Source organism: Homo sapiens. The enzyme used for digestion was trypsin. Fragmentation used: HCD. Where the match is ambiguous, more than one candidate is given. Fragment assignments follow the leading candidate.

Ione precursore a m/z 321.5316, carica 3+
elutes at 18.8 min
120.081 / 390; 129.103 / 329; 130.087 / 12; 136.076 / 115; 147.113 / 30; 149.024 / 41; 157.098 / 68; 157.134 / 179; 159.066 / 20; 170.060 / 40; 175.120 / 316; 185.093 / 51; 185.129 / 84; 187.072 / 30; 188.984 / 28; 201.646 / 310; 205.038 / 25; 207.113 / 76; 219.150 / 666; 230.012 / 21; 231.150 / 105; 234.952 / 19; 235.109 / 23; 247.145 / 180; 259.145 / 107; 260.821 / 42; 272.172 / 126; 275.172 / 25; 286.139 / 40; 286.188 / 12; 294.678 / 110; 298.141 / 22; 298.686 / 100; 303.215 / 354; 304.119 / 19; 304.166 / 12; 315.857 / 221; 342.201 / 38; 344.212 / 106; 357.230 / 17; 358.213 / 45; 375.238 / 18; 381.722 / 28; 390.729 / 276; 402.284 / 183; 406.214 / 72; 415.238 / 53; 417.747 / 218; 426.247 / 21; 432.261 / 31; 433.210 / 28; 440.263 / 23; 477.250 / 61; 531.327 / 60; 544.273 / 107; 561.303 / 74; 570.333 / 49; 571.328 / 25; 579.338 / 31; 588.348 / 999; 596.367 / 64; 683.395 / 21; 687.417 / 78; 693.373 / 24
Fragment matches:
y5 588.348
int(FV-CO) 219.150
immonium F 120.081
y2 303.215
int(VG-CO) 129.103
y1 175.120
y3 2+ 201.646
precursor-NH3 3+ 315.857
y7 2+ 417.747
y3 402.284
int(FV) 247.145
y5 2+ 294.678
b2-NH3 259.145
b5-NH3 544.273
y6 2+ 344.212
y6 687.417
b5 561.303
int(VG) 157.098
y4 531.327
b4-NH3 415.238
y5-H2O 570.333
b3-NH3 358.213
int(VGE) 286.139
b4 432.261
int(GE) 187.072
int(FVGE) 433.210
y5-NH3 571.328
b3 375.238
b3-H2O 357.230
int(FVG) 304.166
y2-NH3 286.188
First choice: KFVGEVKR
Chance of being right: 0.99
Mods: none
Intensity explained: 74%
Bonds covered: 7 of 7
Protein: V-type proton ATPase 116 kDa subunit a 2 (ATP6V0A2, Q9Y487)
Location: 50-57
Residues whose order the peaks leave open: none